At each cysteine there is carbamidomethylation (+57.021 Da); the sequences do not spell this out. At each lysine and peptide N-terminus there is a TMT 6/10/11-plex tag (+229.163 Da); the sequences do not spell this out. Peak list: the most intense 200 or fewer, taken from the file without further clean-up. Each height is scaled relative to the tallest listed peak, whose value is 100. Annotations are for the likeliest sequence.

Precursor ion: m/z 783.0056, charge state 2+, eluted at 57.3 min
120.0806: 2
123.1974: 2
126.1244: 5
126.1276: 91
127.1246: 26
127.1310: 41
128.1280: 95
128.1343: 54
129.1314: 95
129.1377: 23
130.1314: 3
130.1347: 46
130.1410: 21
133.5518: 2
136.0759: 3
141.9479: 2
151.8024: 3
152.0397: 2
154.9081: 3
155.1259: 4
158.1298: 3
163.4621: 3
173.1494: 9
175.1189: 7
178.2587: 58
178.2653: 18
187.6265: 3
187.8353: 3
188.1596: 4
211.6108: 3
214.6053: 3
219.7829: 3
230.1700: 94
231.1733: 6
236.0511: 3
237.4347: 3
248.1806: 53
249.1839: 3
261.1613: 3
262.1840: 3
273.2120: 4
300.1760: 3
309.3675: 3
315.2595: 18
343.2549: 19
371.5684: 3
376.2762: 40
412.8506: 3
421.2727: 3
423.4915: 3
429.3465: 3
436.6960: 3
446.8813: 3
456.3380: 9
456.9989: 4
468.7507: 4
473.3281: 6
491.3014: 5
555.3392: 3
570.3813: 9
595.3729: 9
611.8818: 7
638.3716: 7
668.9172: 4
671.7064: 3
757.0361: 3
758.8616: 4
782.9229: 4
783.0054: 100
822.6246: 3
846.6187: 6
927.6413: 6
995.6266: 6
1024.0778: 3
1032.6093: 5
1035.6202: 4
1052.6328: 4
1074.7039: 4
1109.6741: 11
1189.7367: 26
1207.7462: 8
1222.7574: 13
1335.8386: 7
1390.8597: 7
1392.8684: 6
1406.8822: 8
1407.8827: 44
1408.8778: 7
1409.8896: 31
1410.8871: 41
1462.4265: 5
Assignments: 783.0054 p++; 129.1314 tag reporter; 128.1280 tag reporter; 230.1700 intact tag; 126.1276 tag reporter; 128.1343 tag reporter; 130.1347 tag reporter; 127.1310 tag reporter; 376.2762 y1+; 1189.7367 b6+; 127.1246 tag reporter; 129.1377 tag reporter; 130.1410 tag reporter; 343.2549 b1+; 315.2595 a1+; 1222.7574 y6+; 1109.6741 y5+; 570.3813 b3+; 456.3380 b2+; 595.3729 b6++; 638.3716 y3+; 611.8818 y6++; 231.1733 intact tag iso1; 927.6413 b4+; 995.6266 y4+; 491.3014 y2+; 126.1244 tag reporter; 1074.7039 b5+; 555.3392 y5++; 130.1314 tag reporter; 120.0806 imm(F)
Hits:
* LLNKFDK, firm
Formula: C65[13C]12H128N13[15N]3O17; Precursor mass error: +0.6 ppm; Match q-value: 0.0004; Neutral mass: 1563.997 Da; Residues the ladder does not order: none

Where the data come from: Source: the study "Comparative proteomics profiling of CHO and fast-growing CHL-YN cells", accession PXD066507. The material is from Cricetulus griseus. Recorded for this sample: tmt channels: CHO-K1-IgG cells, CHL-YN-IgG cells, lung tissue (triplicates); fraction: 23. The proteins had been digested by trypsin. Run on Orbitrap Fusion Lumos, fragmented with HCD.